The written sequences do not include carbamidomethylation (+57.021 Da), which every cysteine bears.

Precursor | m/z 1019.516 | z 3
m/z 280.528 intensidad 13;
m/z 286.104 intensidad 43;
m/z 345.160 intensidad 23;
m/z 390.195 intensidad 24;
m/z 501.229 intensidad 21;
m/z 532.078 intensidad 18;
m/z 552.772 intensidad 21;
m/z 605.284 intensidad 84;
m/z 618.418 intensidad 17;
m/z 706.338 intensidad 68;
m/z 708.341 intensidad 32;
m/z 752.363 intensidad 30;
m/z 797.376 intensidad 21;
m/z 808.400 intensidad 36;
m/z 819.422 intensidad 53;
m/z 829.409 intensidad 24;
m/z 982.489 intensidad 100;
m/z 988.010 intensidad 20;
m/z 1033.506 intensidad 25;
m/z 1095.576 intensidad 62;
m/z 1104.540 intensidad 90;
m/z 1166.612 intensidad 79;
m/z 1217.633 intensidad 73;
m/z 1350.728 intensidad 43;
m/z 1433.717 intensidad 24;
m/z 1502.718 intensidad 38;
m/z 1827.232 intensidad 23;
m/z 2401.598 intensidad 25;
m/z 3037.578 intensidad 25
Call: IPAFVGEDGFALSECIAIAIYITSQNEK (highly likely)
Modified residues: only the fixed ones
Chemical formula: C138H214N32O44S
Calculated mass: 3055.5212 Da
Explained intensity: 69%
Bonds covered: 13 of 27
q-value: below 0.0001
From protein: Uncharacterized protein (FUG_LOCUS421355, A0A2H3HCL8)
Residues whose order the peaks leave open: I1-D8, G9-F10, S13-E14, C15-I16, A17-I18, S24-Q25, N26-K28
Identified fragments: 345.160 is y6-NH3 2+ | 390.195 is y3 | 501.229 is y4-NH3 | 605.284 is y5 | 706.338 is y6 | 819.422 is y7 | 829.409 is b8 | 982.489 is y8 | 1033.506 is b10 | 1095.576 is y9 | 1104.540 is b11 | 1166.612 is y10 | 1217.633 is b12 | 1350.728 is y12 | 1433.717 is b14

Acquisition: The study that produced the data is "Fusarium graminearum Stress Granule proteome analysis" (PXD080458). Sample organism: Fusarium graminearum. The protease here was trypsin. The data come from Q Exactive.